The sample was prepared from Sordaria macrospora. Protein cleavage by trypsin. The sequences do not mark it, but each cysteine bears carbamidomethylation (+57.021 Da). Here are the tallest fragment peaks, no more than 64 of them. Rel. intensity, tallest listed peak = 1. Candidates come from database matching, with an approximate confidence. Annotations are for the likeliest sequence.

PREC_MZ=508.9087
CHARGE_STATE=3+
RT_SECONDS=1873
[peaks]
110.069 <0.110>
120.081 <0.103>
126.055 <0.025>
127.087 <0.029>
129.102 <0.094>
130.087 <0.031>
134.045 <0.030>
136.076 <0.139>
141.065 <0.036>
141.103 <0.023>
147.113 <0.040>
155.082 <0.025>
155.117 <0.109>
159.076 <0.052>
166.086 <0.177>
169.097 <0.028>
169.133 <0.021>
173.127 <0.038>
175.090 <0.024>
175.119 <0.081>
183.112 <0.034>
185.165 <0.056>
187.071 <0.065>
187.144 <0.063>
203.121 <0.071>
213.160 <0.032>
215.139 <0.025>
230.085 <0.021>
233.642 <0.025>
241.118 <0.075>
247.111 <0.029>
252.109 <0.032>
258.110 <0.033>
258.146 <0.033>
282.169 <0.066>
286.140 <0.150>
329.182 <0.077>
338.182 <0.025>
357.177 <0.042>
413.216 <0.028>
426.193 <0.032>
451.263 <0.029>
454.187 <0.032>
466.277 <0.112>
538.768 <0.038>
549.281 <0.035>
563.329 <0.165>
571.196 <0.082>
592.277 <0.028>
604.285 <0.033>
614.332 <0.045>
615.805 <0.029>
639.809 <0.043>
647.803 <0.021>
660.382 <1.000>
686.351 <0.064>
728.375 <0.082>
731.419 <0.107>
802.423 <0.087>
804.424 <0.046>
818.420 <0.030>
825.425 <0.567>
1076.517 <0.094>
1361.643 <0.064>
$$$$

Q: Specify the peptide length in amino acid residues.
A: A total of 13 residues.

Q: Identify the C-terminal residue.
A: Arginine (R).

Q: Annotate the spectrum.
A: 825.43 is y6+, 136.08 is immonium Y, 110.07 is immonium H, 1076.52 is y9+, 728.38 is y5+, 175.12 is y1+, 1361.64 is y12-CH4SO+, 614.33 is y4+, 639.81 is y11++, 538.77 is y9++, 183.11 is b2-CH4SO+, 604.29 is y10++, 252.11 is internal-GGH, 247.11 is b2+, 451.26 is y3+, 413.22 is y6++, 338.18 is y2+

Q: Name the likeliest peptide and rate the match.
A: VM(+15.99)AMGGHPNYLYR
Est. probability: 99%

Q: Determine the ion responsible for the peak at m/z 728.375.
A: Ion: y5+. m/z: 728.375. Corresponds to the last 5 residues (NYLYR), charge 1+.